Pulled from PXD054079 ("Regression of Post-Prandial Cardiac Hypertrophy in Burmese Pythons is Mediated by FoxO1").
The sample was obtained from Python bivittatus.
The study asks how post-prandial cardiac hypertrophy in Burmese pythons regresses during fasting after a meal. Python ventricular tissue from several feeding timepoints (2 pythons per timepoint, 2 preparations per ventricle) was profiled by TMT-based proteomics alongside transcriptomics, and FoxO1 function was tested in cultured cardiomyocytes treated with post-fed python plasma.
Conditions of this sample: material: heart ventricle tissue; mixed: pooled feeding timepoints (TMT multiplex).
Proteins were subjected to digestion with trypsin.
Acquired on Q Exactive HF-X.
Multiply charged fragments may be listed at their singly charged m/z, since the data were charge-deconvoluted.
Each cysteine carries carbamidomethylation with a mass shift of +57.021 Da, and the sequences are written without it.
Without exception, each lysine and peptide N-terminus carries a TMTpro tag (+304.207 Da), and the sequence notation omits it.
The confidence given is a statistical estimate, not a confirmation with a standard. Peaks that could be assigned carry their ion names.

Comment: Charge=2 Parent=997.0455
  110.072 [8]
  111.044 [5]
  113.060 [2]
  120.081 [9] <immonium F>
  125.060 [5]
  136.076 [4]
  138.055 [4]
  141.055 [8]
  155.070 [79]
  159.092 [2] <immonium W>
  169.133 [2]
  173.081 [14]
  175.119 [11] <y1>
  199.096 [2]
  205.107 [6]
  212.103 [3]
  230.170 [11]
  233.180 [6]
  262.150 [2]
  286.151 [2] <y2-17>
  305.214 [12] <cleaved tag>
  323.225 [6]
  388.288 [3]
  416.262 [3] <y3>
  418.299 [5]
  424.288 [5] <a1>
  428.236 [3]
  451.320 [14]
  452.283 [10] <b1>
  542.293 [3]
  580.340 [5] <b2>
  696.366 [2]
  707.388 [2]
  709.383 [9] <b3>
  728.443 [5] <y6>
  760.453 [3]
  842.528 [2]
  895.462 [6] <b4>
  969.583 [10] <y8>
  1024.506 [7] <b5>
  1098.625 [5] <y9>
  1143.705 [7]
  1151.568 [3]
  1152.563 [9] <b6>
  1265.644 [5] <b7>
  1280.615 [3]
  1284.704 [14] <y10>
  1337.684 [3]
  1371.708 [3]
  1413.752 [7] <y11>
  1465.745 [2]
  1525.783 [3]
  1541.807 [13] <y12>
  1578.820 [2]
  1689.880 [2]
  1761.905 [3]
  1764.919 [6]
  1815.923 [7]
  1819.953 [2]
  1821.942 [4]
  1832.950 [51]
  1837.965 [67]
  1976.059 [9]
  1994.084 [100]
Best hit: FQEWEQIAQILQR [near certain]
Elemental formula: C85[13C]7H142N22[15N]2O25; Precursor error: +0.5 ppm; Explained intensity: 24%; Cleavages seen: 9 of 12; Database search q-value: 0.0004; From protein: Uncharacterized protein LOC103058937 isoform X1 (LOC103058937, A0A9F5MXW5); Residues: 245-257; Species: Python bivittatus; Measured neutral mass: 1992.076 Da; Residues whose order the peaks leave open: A8-I10, L11-Q12